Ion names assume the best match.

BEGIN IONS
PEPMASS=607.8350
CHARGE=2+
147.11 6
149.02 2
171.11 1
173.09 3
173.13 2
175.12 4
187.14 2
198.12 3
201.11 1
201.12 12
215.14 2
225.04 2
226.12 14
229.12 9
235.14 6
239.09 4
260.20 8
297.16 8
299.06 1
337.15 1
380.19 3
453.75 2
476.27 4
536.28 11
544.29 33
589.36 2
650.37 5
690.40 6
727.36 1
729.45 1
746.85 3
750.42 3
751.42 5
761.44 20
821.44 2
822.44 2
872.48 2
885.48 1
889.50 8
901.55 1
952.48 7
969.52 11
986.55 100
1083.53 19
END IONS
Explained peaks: 147.11 = y1 | 173.09 = int AT | 187.14 = int TI-CO | 198.12 = int PQ-CO | 201.12 = a2 | 215.14 = int TI | 226.12 = int PQ | 229.12 = b2 | 260.20 = y2 | 297.16 = int PQA | 476.27 = y4 | 589.36 = y5 | 690.40 = y6 | 761.44 = y7 | 872.48 = y8-NH3 | 889.50 = y8 | 969.52 = y9-NH3 | 986.55 = y9
Peptide: VEPQATISEIK - 0.99
Monoisotopic mass: 1213.6554 Da; Error: +0.0 ppm; Explained intensity: 64%; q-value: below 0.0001; Measured neutral mass: 1213.655 Da; Residues whose order the peaks leave open: V1-E2, S8-E9

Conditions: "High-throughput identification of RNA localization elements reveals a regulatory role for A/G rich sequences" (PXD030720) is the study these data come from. The sample was obtained from Mus musculus. Sample details: material: RNA pull-down eluate from differentiated neuronal cell lysate; extract: desthiobiotinylated RNA affinity purification. Enzymatic digestion was performed using trypsin. MS/MS acquired on Q Exactive HF. Peaks come from MaxQuant's processed lists, in which most multiply charged fragments are given as 1+.